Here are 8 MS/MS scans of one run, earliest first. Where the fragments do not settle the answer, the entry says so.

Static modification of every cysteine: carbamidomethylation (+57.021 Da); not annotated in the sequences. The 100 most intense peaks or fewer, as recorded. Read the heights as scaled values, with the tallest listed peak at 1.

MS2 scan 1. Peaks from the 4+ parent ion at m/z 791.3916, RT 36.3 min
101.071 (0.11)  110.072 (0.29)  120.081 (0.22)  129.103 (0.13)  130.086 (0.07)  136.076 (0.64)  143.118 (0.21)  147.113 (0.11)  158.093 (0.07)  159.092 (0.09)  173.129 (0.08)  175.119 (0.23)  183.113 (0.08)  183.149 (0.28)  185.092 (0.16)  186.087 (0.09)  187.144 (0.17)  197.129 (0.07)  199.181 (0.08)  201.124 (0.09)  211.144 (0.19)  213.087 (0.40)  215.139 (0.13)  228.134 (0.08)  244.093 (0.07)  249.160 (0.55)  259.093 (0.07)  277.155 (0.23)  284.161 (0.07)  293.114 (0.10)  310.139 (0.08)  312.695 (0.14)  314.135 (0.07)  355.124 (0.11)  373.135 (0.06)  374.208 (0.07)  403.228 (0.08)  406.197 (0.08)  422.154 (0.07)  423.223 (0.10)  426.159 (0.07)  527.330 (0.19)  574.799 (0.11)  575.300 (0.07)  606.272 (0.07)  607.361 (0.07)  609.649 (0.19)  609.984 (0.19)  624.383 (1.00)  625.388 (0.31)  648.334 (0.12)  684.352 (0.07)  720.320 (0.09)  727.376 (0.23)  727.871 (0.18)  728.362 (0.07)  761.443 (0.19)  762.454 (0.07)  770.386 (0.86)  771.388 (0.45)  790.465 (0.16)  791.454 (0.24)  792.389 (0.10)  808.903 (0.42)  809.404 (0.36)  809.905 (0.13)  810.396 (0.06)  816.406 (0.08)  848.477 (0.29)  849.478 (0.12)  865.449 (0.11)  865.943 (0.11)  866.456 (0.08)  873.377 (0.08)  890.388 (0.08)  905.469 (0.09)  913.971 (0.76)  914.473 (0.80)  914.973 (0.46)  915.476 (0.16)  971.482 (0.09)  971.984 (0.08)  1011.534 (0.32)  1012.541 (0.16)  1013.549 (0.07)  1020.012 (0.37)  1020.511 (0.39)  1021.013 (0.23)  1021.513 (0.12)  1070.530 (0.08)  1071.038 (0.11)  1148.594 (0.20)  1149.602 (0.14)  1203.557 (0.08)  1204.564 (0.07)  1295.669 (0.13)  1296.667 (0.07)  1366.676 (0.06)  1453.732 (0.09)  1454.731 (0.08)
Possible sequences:
1) LYEENASTLTPDPLYSAFHYSHPPAAIR at M+2 (99%)
Elemental formula: C145H210N36O44 | Bond coverage: 18 of 27 | Neutral mass: 3161.537 Da (M+2 peak) | Order taken from the database: L1-Y2, E4-A6, S7-L9, S16-A17, P24-I27
Matched peaks:
175.119 → y1
527.330 → y5
624.383 → y6
312.695 → y6++
761.443 → y7
848.477 → y8
1011.534 → y9
1148.594 → y10
574.799 → y10++
1295.669 → y11
648.334 → y11++
1453.732 → y13
727.376 → y13++
808.903 → y14++
865.449 → y15++
913.971 → y16++
609.649 → y16+++
971.482 → y17++
1020.012 → y18++
1070.530 → y19++
277.155 → b2
406.197 → b3
720.320 → b6
158.093 → y1-NH3
607.361 → y6-NH3
905.469 → y16-NH3++
890.388 → b8-H2O
249.160 → a2
183.149 → internal PL-CO
185.092 → internal PD-CO
186.087 → internal NA
187.144 → internal TL-CO
197.129 → internal TL-H2O
211.144 → internal PL
213.087 → internal PD
215.139 → internal TL
244.093 → internal EN
259.093 → internal EE
293.114 → internal YE
310.139 → internal PDP
314.135 → internal TPD
355.124 → internal EEN-H2O
373.135 → internal EEN
374.208 → internal PLY
422.154 → internal YEE
423.223 → internal PDPL
110.072 → imm(H)
120.081 → imm(F)
136.076 → imm(Y)
575.300 → y10++ iso1
609.984 → y16+++ iso1
625.388 → y6 iso1
727.871 → y13++ iso1
809.404 → y14++ iso1
809.905 → y14++ iso2
849.478 → y8 iso1
865.943 → y15++ iso1
914.473 → y16++ iso1
914.973 → y16++ iso2
915.476 → y16++ iso3
971.984 → y17++ iso1
1012.541 → y9 iso1
1013.549 → y9 iso2
1020.511 → y18++ iso1
1021.013 → y18++ iso2
1021.513 → y18++ iso3
1071.038 → y19++ iso1
1149.602 → y10 iso1
1296.667 → y11 iso1
1454.731 → y13 iso1

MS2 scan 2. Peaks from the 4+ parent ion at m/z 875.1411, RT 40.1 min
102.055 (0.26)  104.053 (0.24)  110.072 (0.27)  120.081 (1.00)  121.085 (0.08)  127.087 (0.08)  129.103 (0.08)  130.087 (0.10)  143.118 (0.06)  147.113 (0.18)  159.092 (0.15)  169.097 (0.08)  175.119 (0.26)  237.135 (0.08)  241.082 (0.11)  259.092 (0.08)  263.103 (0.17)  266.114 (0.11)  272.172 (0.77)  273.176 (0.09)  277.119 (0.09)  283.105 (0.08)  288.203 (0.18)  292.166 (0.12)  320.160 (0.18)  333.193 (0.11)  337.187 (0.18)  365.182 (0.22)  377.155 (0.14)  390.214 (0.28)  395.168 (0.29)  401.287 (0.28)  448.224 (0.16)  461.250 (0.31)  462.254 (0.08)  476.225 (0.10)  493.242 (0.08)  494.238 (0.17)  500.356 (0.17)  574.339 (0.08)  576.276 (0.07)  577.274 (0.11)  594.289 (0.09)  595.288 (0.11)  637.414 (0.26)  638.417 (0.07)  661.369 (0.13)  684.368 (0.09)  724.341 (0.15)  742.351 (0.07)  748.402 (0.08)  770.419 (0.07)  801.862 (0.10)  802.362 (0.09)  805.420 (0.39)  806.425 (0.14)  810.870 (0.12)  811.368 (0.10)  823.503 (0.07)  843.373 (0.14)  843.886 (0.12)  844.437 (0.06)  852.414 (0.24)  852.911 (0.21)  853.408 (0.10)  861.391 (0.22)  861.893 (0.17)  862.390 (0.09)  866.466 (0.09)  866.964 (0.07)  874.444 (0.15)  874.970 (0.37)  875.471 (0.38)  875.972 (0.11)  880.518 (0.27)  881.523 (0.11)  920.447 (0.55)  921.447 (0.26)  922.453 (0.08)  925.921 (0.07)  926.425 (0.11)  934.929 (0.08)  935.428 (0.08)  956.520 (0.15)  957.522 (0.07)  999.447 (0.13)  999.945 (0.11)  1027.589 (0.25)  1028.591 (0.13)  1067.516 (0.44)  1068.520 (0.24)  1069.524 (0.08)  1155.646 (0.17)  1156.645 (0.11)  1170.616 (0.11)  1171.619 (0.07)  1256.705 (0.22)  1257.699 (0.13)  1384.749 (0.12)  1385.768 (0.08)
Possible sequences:
1) EQHVTFPAHTIDEDTFEEGNMFDGSSIAGWK at M+2 (80%)
2) EQHVTFPAHTIDEDTFEEGN(+0.98)MFDGSSIAGWK at M+1 (15%)
Neutral mass: 3496.535 Da (M+2 peak)
Matched peaks, taking the likeliest candidate:
147.113 → y1
333.193 → y2
390.214 → y3
461.250 → y4
574.339 → y5
661.369 → y6
748.402 → y7
805.420 → y8
920.447 → y9
1067.516 → y10
395.168 → b3
494.238 → b4
595.288 → b5
742.351 → b6
810.870 → b14++
861.391 → b15++
934.929 → b16++
999.447 → b17++
129.103 → y1-H2O
130.087 → y1-NH3
241.082 → b2-NH3
377.155 → b3-H2O
476.225 → b4-H2O
577.274 → b5-H2O
724.341 → b6-H2O
801.862 → b14-H2O++
925.921 → b16-H2O++
102.055 → a1
169.097 → internal PA
237.135 → internal HV
259.092 → internal EE
263.103 → internal FD
277.119 → internal FE
104.053 → imm(M)
110.072 → imm(H)
120.081 → imm(F)
159.092 → imm(W)
121.085 → imm(F) iso1
462.254 → y4 iso1
802.362 → b14-H2O++ iso1
806.425 → y8 iso1
811.368 → b14++ iso1
861.893 → b15++ iso1
862.390 → b15++ iso2
921.447 → y9 iso1
922.453 → y9 iso2
926.425 → b16-H2O++ iso1
935.428 → b16++ iso1
999.945 → b17++ iso1
1068.520 → y10 iso1
1069.524 → y10 iso2

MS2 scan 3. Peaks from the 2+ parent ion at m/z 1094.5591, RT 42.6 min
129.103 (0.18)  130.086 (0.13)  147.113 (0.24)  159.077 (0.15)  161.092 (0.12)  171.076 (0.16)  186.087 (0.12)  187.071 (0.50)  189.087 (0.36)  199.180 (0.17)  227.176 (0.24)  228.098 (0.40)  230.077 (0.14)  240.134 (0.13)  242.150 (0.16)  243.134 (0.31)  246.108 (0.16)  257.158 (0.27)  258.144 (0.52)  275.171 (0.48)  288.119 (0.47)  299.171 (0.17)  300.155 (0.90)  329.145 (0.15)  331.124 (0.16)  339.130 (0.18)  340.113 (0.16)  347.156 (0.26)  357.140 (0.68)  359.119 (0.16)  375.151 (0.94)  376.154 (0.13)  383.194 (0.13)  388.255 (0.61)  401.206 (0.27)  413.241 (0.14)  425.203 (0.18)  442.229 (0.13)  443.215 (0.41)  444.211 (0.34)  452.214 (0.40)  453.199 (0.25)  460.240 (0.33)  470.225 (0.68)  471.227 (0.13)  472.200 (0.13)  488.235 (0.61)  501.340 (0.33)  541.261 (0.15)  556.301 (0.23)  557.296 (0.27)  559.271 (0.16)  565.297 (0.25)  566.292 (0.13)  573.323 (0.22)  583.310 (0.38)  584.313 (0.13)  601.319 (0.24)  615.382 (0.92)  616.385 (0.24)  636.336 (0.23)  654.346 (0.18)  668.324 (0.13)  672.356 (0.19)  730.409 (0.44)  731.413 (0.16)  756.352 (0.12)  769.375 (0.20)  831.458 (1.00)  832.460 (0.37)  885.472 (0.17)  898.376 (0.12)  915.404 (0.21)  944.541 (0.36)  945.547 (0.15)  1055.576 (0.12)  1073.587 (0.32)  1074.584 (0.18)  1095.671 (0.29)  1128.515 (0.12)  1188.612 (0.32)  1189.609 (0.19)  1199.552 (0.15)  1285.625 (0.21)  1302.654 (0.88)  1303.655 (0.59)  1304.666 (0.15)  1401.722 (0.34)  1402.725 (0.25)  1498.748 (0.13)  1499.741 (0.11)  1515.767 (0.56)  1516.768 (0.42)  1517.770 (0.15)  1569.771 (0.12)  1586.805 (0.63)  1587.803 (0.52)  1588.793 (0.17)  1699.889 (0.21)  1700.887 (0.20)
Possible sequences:
1) STGELLANVNDEITDNLLQK at M+1 (99%)
Elemental formula: C92H155N25O36 | Bond coverage: 18 of 19 | Neutral mass: 2187.104 Da (M+1 peak) | Order taken from the database: S1-T2
Matched peaks:
147.113 → y1
275.171 → y2
388.255 → y3
501.340 → y4
615.382 → y5
730.409 → y6
831.458 → y7
944.541 → y8
1073.587 → y9
1188.612 → y10
1302.654 → y11
1401.722 → y12
1515.767 → y13
1586.805 → y14
1699.889 → y15
189.087 → b2
246.108 → b3
375.151 → b4
488.235 → b5
601.319 → b6
672.356 → b7
885.472 → b9
129.103 → y1-H2O
130.086 → y1-NH3
258.144 → y2-NH3
1055.576 → y9-H2O
1285.625 → y11-NH3
1498.748 → y13-NH3
1569.771 → y14-NH3
171.076 → b2-H2O
228.098 → b3-H2O
357.140 → b4-H2O
470.225 → b5-H2O
583.310 → b6-H2O
654.346 → b7-H2O
769.375 → b8-NH3
161.092 → a2
347.156 → a4
460.240 → a5
573.323 → a6
159.077 → internal TG
186.087 → internal AN
187.071 → internal GE
199.180 → internal LL-CO
227.176 → internal LL
230.077 → internal ND
242.150 → internal LQ
243.134 → internal EL
288.119 → internal TGE
299.171 → internal LAN
300.155 → internal GEL
329.145 → internal VND
331.124 → internal TDN
359.119 → internal NDE
401.206 → internal TGEL
413.241 → internal GELL
444.211 → internal ITDN
472.200 → internal NDEI
376.154 → b4 iso1
471.227 → b5-H2O iso1
584.313 → b6-H2O iso1
616.385 → y5 iso1
731.413 → y6 iso1
832.460 → y7 iso1
945.547 → y8 iso1
1074.584 → y9 iso1
1189.609 → y10 iso1
1303.655 → y11 iso1
1304.666 → y11 iso2
1402.725 → y12 iso1
1499.741 → y13-NH3 iso1
1516.768 → y13 iso1
1517.770 → y13 iso2
1587.803 → y14 iso1
1700.887 → y15 iso1

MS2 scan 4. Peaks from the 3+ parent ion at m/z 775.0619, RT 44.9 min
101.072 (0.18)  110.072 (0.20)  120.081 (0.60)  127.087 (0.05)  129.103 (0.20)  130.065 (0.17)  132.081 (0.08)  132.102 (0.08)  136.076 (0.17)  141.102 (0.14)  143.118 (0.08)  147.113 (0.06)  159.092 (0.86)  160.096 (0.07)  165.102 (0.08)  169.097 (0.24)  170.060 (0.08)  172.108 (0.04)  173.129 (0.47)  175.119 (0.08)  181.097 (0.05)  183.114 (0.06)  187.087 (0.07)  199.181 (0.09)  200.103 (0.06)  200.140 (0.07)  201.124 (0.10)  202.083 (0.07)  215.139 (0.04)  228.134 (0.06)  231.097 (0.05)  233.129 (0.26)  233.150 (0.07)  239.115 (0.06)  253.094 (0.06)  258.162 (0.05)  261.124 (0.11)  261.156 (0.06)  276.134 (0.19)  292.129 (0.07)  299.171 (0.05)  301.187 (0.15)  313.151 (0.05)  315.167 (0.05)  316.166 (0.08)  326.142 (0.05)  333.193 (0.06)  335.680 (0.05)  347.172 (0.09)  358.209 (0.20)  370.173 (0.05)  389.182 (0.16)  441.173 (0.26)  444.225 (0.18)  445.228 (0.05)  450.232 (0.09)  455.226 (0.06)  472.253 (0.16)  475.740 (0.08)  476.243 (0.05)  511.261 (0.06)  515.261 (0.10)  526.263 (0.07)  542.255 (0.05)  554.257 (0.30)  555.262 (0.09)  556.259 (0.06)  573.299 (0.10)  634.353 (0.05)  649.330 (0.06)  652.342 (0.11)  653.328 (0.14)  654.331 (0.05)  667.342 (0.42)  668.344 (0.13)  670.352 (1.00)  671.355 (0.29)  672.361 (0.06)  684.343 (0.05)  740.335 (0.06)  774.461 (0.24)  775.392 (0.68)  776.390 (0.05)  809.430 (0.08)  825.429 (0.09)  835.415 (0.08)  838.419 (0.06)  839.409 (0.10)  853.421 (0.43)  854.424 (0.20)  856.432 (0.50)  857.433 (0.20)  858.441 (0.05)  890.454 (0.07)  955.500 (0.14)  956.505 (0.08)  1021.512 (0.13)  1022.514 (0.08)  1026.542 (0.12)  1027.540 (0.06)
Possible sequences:
1) STHDILWPAFQAVWPTNGPGK at M+1 (99%)
Elemental formula: C109H156N28O29 | Bond coverage: 15 of 20 | Neutral mass: 2322.164 Da (M+1 peak) | Order taken from the database: S1-D4, F10-Q11, P19-G20
Matched peaks:
147.113 → y1
301.187 → y3
358.209 → y4
472.253 → y5
573.299 → y6
670.352 → y7
335.680 → y7++
856.432 → y8
955.500 → y9
1026.542 → y10
441.173 → b4
554.257 → b5
667.342 → b6
853.421 → b7
475.740 → b8++
1021.512 → b9
511.261 → b9++
684.343 → b12++
129.103 → y1-H2O
455.226 → y5-NH3
652.342 → y7-H2O
653.328 → y7-NH3
838.419 → y8-H2O
839.409 → y8-NH3
649.330 → b6-H2O
835.415 → b7-H2O
526.263 → a5
825.429 → a7
141.102 → internal PA-CO
169.097 → internal PA
172.108 → internal QA-CO
200.103 → internal QA
239.115 → internal TH
253.094 → internal HD
276.134 → internal FQ
299.171 → internal QAV
313.151 → internal PTN
316.166 → internal PAF
347.172 → internal AFQ
370.173 → internal PTNG
444.225 → internal PAFQ
515.261 → internal PAFQA
101.072 → imm(Q)
110.072 → imm(H)
120.081 → imm(F)
159.092 → imm(W)
160.096 → imm(W) iso1
445.228 → internal PAFQ iso1
476.243 → b8++ iso1
555.262 → b5 iso1
654.331 → y7-NH3 iso1
668.344 → b6 iso1
671.355 → y7 iso1
672.361 → y7 iso2
854.424 → b7 iso1
857.433 → y8 iso1
858.441 → y8 iso2
956.505 → y9 iso1
1022.514 → b9 iso1
1027.540 → y10 iso1

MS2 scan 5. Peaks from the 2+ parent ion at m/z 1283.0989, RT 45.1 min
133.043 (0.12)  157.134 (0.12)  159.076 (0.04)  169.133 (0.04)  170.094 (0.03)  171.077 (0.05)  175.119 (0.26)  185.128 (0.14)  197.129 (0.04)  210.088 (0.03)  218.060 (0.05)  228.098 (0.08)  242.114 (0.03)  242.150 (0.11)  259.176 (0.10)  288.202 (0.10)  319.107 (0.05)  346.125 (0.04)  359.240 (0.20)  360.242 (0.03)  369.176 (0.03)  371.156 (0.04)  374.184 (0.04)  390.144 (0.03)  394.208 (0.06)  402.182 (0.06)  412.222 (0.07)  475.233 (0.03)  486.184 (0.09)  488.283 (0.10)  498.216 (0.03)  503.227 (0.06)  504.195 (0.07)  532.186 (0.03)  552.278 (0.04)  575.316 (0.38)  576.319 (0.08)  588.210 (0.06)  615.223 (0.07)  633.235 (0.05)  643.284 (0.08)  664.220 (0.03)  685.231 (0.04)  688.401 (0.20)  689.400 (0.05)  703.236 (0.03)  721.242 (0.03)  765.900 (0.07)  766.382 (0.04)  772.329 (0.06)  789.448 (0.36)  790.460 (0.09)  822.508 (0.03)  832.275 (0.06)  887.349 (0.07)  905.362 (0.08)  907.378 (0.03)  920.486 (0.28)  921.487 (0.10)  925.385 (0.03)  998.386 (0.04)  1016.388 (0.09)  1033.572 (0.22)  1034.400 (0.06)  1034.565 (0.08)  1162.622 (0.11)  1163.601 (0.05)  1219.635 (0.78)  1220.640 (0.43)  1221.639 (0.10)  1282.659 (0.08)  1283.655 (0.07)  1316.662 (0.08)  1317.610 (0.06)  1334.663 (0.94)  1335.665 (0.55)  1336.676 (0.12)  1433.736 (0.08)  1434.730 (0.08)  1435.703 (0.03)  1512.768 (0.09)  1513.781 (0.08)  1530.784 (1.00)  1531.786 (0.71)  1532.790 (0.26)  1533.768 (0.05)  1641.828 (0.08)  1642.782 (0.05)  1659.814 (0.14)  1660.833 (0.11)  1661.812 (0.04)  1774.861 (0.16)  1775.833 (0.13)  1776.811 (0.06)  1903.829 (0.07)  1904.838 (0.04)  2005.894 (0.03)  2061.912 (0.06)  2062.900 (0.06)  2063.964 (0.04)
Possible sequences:
1) ALGCTGTEDEPVN(+0.98)GELMTLSEALR at M+1 (90%)
Elemental formula: C105H174N28O42S2 | Bond coverage: 20 of 23 | Neutral mass: 2564.183 Da (M+1 peak) | Order taken from the database: A1-L2, G6-E8
Matched peaks:
175.119 → y1
288.202 → y2
359.240 → y3
488.283 → y4
575.316 → y5
688.401 → y6
789.448 → y7
920.486 → y8
1033.572 → y9
1162.622 → y10
1219.635 → y11
1334.663 → y12
1433.736 → y13
1530.784 → y14
765.900 → y14++
1659.814 → y15
1774.861 → y16
185.128 → b2
242.150 → b3
402.182 → b4
503.227 → b5
905.362 → b9
1034.400 → b10
1316.662 → y12-H2O
1512.768 → y14-H2O
1641.828 → y15-H2O
1642.782 → y15-NH3
643.284 → b7-H2O
772.329 → b8-H2O
887.349 → b9-H2O
1016.388 → b10-H2O
157.134 → a2
374.184 → a4
475.233 → a5
159.076 → internal TG
169.133 → internal PV-CO
197.129 → internal PV
218.060 → internal GC
319.107 → internal GCT
346.125 → internal TED
369.176 → internal PVN(+0.98)G
498.216 → internal PVN(+0.98)GE
133.043 → imm(C(cam))
360.242 → y3 iso1
576.319 → y5 iso1
689.400 → y6 iso1
921.487 → y8 iso1
1220.640 → y11 iso1
1221.639 → y11 iso2
1335.665 → y12 iso1
1336.676 → y12 iso2
1434.730 → y13 iso1
1513.781 → y14-H2O iso1
1531.786 → y14 iso1
1532.790 → y14 iso2

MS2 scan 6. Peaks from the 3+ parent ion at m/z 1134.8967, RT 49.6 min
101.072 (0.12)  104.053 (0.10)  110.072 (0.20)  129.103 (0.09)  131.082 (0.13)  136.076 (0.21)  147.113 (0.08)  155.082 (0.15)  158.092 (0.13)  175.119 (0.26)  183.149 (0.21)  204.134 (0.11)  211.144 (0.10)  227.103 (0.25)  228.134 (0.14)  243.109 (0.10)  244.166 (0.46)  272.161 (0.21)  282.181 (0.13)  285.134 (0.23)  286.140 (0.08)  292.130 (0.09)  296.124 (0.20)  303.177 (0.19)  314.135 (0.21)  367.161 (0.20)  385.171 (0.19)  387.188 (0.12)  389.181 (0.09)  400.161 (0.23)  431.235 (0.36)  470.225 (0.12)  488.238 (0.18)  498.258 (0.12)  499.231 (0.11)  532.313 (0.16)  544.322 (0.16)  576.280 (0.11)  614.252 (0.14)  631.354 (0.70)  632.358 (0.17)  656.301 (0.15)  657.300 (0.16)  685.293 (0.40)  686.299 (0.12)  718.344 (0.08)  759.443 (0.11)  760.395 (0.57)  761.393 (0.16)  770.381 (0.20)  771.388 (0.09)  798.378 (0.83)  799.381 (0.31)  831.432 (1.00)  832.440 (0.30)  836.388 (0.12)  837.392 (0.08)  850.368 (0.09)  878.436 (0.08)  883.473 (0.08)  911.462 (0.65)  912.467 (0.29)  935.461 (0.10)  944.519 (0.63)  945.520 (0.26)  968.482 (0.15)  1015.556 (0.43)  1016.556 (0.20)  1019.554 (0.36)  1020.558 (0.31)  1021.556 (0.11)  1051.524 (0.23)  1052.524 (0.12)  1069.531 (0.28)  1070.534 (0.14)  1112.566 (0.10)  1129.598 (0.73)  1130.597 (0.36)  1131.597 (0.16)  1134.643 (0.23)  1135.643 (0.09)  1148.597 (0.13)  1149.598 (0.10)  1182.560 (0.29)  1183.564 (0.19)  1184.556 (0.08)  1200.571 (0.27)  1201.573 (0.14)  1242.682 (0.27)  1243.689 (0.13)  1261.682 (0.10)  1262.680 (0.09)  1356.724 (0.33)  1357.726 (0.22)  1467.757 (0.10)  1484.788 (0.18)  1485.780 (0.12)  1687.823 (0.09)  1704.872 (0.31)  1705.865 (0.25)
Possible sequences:
1) FHDVDALIGTMPESAIGYQNLNALAESIQQR at M+1 (99%)
Elemental formula: C148H233N41O49S | Bond coverage: 24 of 30 | Neutral mass: 3401.668 Da (M+1 peak) | Order taken from the database: F1-H2, P12-I16, G17-Y18
Matched peaks:
175.119 → y1
303.177 → y2
431.235 → y3
544.322 → y4
631.354 → y5
760.395 → y6
831.432 → y7
944.519 → y8
1015.556 → y9
1129.598 → y10
1242.682 → y11
1356.724 → y12
1484.788 → y13
1704.872 → y15
285.134 → b2
400.161 → b3
499.231 → b4
614.252 → b5
685.293 → b6
798.378 → b7
911.462 → b8
968.482 → b9
1069.531 → b10
1200.571 → b11
158.092 → y1-NH3
1112.566 → y10-NH3
1467.757 → y13-NH3
1051.524 → b10-H2O
1182.560 → b11-H2O
657.300 → a6
770.381 → a7
883.473 → a8
227.103 → internal PE
228.134 → internal NL
243.109 → internal QN
272.161 → internal IGT
286.140 → internal VDA
292.130 → internal YQ
296.124 → internal PES-H2O
314.135 → internal PES
385.171 → internal PESA
498.258 → internal PESAI
101.072 → imm(Q)
104.053 → imm(M)
110.072 → imm(H)
136.076 → imm(Y)
632.358 → y5 iso1
686.299 → b6 iso1
761.393 → y6 iso1
771.388 → a7 iso1
799.381 → b7 iso1
832.440 → y7 iso1
912.467 → b8 iso1
945.520 → y8 iso1
1016.556 → y9 iso1
1052.524 → b10-H2O iso1
1070.534 → b10 iso1
1130.597 → y10 iso1
1131.597 → y10 iso2
1183.564 → b11-H2O iso1
1201.573 → b11 iso1
1243.689 → y11 iso1
1357.726 → y12 iso1
1485.780 → y13 iso1
1705.865 → y15 iso1

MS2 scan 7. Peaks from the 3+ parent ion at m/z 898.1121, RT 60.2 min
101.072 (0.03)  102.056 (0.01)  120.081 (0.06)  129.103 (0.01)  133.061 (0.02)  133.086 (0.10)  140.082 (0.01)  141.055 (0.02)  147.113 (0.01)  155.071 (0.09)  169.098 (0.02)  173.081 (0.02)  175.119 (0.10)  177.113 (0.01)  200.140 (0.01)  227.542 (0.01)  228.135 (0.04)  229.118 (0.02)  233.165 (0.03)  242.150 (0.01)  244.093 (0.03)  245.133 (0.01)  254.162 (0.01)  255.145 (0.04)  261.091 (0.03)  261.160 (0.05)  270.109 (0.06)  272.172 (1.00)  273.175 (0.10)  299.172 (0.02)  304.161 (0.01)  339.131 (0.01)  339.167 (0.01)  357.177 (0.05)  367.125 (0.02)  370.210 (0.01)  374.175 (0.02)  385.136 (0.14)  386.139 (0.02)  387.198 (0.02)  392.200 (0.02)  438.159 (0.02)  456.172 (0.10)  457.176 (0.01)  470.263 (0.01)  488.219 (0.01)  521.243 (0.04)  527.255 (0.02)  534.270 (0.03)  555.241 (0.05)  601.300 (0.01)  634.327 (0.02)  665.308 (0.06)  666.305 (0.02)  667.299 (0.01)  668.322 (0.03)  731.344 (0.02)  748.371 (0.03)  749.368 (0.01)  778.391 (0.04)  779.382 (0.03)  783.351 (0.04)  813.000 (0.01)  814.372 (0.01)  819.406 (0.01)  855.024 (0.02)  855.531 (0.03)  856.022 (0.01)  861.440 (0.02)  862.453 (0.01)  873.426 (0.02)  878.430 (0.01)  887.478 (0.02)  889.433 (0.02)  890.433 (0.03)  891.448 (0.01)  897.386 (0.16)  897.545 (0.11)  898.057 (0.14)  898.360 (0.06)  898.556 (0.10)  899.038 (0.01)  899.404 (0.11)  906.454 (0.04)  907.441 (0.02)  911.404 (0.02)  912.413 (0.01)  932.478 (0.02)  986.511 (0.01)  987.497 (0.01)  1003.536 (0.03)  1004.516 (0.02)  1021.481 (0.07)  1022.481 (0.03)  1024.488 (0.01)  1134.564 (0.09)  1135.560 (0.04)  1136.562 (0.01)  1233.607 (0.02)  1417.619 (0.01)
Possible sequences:
1) FLMEINIAAPGDDAVLDQLMFDPR at M+1 (99%)
Elemental formula: C120H187N29O37S2 | Bond coverage: 15 of 23 | Neutral mass: 2691.314 Da (M+1 peak) | Order taken from the database: F1-L2, I7-A9, P10-V15
Matched peaks:
175.119 → y1
272.172 → y2
387.198 → y3
534.270 → y4
665.308 → y5
778.391 → y6
906.454 → y7
1021.481 → y8
1134.564 → y9
261.160 → b2
392.200 → b3
521.243 → b4
634.327 → b5
748.371 → b6
1003.536 → b9
254.162 → y2-H2O
255.145 → y2-NH3
889.433 → y7-NH3
731.344 → b6-NH3
986.511 → b9-NH3
233.165 → a2
169.098 → internal AP
200.140 → internal IN-CO
228.135 → internal IN
229.118 → internal LD
242.150 → internal QL
244.093 → internal DQ
245.133 → internal LM
261.091 → internal ME
270.109 → internal PGD
299.172 → internal NIA
339.167 → internal EIN-H2O
357.177 → internal EIN
370.210 → internal NIAA
374.175 → internal LME
385.136 → internal PGDD
456.172 → internal PGDDA
470.263 → internal EINI
488.219 → internal MEIN
555.241 → internal PGDDAV
101.072 → imm(Q)
102.056 → imm(E)
120.081 → imm(F)
273.175 → y2 iso1
386.139 → internal PGDD iso1
457.176 → internal PGDDA iso1
749.368 → b6 iso1
890.433 → y7-NH3 iso1
1022.481 → y8 iso1
1135.560 → y9 iso1
1136.562 → y9 iso2

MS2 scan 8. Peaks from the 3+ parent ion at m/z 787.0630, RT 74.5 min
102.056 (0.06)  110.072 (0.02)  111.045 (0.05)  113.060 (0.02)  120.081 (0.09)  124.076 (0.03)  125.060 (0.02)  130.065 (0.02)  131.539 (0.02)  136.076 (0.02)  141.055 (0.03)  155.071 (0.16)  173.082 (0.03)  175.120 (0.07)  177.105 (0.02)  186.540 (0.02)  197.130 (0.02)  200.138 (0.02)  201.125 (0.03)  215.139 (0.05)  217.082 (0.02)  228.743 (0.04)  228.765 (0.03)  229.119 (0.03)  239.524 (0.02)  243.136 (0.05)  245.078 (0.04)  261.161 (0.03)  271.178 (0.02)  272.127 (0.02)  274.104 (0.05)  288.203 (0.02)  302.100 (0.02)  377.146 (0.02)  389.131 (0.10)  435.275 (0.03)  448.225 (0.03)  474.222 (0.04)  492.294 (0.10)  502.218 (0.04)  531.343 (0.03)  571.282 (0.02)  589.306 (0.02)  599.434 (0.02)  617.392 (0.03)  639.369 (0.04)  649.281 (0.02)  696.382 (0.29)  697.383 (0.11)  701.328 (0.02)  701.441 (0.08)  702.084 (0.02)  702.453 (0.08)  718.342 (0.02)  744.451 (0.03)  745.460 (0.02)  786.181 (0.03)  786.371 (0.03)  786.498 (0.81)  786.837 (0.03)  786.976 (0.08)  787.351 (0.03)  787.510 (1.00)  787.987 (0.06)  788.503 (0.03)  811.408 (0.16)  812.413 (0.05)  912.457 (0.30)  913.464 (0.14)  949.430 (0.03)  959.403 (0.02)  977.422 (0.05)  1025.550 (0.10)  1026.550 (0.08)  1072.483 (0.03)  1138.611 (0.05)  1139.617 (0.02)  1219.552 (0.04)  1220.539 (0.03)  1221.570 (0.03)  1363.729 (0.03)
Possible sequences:
1) SGEDIFGDGVLEILTDGFGFLR at M+2 (99%)
Elemental formula: C107H161N25O35 | Bond coverage: 15 of 21 | Neutral mass: 2358.167 Da (M+2 peak) | Order taken from the database: S1-E3, G7-V10, L11-E12
Matched peaks:
175.120 → y1
288.203 → y2
435.275 → y3
492.294 → y4
639.369 → y5
696.382 → y6
811.408 → y7
912.457 → y8
1025.550 → y9
1138.611 → y10
274.104 → b3
389.131 → b4
502.218 → b5
649.281 → b6
977.422 → b10
1219.552 → b12
271.178 → y2-NH3
448.225 → y8-NH3++
1363.729 → y12-NH3
959.403 → b10-H2O
1072.483 → b11-H2O
474.222 → a5
949.430 → a10
197.130 → internal LT-H2O
201.125 → internal DI-CO
215.139 → internal LT
217.082 → internal TD
229.119 → internal DI
243.136 → internal LE
245.078 → internal ED
261.161 → internal IF
302.100 → internal GED
377.146 → internal FGDG
102.056 → imm(E)
120.081 → imm(F)
697.383 → y6 iso1
812.413 → y7 iso1
913.464 → y8 iso1
1026.550 → y9 iso1
1139.617 → y10 iso1

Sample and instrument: Biological source: Methylomonas sp. The sample: strain: DH-1; material: cells; medium: nitrate mineral salts medium with 20% methane. Digestion was done with trypsin. Mass spectrometer Q Exactive Plus, fragmentation HCD.